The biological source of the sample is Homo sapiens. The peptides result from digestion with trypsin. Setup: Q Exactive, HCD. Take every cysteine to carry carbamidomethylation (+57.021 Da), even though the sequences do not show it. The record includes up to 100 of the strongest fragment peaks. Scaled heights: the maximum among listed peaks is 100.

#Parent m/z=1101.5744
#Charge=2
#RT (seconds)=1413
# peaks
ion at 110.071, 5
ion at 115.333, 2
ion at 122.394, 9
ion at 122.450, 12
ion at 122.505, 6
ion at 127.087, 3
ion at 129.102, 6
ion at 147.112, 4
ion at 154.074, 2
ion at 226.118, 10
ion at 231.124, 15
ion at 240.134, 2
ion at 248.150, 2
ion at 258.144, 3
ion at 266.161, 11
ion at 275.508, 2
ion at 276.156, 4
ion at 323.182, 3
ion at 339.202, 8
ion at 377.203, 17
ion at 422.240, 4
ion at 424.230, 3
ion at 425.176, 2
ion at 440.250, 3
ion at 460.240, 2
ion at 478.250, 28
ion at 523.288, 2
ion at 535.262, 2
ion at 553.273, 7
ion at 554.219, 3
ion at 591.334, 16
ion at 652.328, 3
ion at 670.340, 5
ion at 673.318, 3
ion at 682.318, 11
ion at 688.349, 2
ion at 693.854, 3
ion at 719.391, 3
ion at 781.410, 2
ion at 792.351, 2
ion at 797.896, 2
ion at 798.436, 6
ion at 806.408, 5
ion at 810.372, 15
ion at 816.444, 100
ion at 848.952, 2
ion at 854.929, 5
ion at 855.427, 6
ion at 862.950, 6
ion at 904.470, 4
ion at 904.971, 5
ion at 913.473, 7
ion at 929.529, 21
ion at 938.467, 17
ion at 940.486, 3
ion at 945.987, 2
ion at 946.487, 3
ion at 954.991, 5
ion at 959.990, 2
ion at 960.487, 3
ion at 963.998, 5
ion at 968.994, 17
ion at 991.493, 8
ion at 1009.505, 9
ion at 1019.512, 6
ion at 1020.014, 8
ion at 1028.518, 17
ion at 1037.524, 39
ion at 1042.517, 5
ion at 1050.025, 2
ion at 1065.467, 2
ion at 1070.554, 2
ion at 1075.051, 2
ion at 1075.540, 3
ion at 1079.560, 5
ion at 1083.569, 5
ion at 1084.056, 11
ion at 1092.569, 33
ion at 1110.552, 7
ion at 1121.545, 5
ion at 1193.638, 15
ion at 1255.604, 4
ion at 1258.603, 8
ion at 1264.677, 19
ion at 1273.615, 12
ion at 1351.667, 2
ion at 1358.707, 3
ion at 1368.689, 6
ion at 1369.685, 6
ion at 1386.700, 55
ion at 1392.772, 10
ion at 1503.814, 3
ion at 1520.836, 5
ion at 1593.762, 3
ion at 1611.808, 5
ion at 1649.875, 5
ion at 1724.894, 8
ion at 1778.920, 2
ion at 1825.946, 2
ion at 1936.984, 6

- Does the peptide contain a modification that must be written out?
  No.

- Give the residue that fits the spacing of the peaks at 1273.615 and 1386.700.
  Observed difference: 113.085. Matching residue: leucine or isoleucine (L/I). Residue mass: 113.084.

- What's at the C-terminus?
  Lysine, K.

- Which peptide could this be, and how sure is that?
  - KHGTEEQKATYLPQLTTEK - near certain

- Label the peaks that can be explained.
  110.071 → immonium H
129.102 → y1-H2O
147.112 → y1
226.118 → int PQ
248.150 → b2-H2O
258.144 → y2-H2O
266.161 → b2
276.156 → y2
323.182 → b3
339.202 → int LPQ
377.203 → y3
424.230 → b4
425.176 → int HGTE
440.250 → int PQLT
460.240 → y4-H2O
478.250 → y4
535.262 → b5-H2O
553.273 → b5
591.334 → y5
670.340 → int PQLTTE
682.318 → b6
693.854 → b12 2+
719.391 → y6
797.896 → b14-NH3 2+
798.436 → y7-H2O
806.408 → b14 2+
810.372 → b7
816.444 → y7
862.950 → b15 2+
904.470 → b16-H2O 2+
904.971 → b16-H2O 2+ isotope
913.473 → b16 2+
929.529 → y8
938.467 → b8
940.486 → y16 2+
954.991 → b17-H2O 2+
959.990 → y17-H2O 2+
960.487 → y17-NH3 2+
963.998 → b17 2+
968.994 → y17 2+
991.493 → b9-H2O
1009.505 → b9
1019.512 → b18-H2O 2+
1020.014 → b18-NH3 2+
1028.518 → b18 2+
1037.524 → y18 2+
1092.569 → p-H2O 2+
1110.552 → b10
1193.638 → y10
1255.604 → b11-H2O
1264.677 → y11
1273.615 → b11
1358.707 → a12
1368.689 → b12-H2O
1369.685 → b12-NH3
1386.700 → b12
1392.772 → y12
1503.814 → y13-NH3
1520.836 → y13
1611.808 → b14
1649.875 → y14
1724.894 → b15
1778.920 → y15
1825.946 → b16
1936.984 → y17